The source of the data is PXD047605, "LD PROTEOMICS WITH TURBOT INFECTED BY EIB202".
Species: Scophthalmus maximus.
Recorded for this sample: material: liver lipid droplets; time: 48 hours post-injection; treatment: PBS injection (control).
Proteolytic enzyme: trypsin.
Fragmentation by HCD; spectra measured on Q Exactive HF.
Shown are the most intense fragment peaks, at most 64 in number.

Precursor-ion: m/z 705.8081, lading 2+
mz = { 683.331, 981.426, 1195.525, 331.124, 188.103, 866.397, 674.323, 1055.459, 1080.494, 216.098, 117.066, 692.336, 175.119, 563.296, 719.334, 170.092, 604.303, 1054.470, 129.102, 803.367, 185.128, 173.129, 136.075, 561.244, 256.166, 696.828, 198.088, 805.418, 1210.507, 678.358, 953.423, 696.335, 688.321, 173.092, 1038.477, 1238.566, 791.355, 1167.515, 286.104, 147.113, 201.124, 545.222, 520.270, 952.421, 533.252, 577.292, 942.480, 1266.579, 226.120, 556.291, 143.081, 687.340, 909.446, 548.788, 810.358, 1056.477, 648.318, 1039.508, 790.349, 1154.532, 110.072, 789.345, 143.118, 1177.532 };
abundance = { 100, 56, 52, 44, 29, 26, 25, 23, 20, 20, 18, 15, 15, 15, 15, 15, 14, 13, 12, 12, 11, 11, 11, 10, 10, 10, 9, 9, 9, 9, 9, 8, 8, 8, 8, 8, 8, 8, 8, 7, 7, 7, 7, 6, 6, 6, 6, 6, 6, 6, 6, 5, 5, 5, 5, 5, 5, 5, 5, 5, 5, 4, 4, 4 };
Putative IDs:
1) [Carbamidomethyl]-SADVDFDNSVER | 80%
Assigned peaks:
m/z 175.119: y_1
m/z 604.303: y_5
m/z 719.334: y_6
m/z 866.397: y_7
m/z 981.426: y_8
m/z 1080.494: y_9
m/z 1195.525: y_10
m/z 1266.579: y_11
m/z 216.098: b_2
m/z 331.124: b_3
m/z 545.222: b_5
m/z 198.088: b_2-H2O
m/z 117.066: a_1
m/z 188.103: a_2